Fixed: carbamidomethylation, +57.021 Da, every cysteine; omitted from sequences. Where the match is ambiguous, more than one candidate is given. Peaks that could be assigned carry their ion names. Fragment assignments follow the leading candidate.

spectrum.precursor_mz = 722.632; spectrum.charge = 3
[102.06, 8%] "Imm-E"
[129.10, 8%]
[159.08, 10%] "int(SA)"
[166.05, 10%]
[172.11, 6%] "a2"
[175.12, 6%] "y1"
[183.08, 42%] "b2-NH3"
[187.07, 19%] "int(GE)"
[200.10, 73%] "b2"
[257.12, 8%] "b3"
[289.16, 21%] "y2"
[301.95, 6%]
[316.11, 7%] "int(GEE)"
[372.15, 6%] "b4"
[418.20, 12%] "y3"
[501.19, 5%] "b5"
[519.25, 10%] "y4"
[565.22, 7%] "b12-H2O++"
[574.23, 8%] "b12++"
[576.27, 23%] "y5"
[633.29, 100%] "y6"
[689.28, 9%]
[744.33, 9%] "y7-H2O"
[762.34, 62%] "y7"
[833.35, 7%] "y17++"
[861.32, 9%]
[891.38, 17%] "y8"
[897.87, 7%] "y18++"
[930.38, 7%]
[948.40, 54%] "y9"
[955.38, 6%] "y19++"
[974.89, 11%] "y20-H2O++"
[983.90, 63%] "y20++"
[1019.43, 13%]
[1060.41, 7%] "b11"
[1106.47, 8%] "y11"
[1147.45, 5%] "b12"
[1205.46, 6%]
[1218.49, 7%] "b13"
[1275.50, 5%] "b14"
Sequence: AQGDESKGDGDSAGEEGGTENR [99%]
Theoretical neutral mass: 2164.8741 Da
Explained intensity: 90%
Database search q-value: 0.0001
Precursor neutral mass: 2164.874 Da
Order not fixed by the main ion series: A1-Q2, S6-D11

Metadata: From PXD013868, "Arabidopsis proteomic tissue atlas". The sample was taken from Arabidopsis thaliana. Sample conditions: strain: Columbia-0; genotype: wild type. Proteins were cut into peptides with trypsin. Measured on Q Exactive HF (HCD).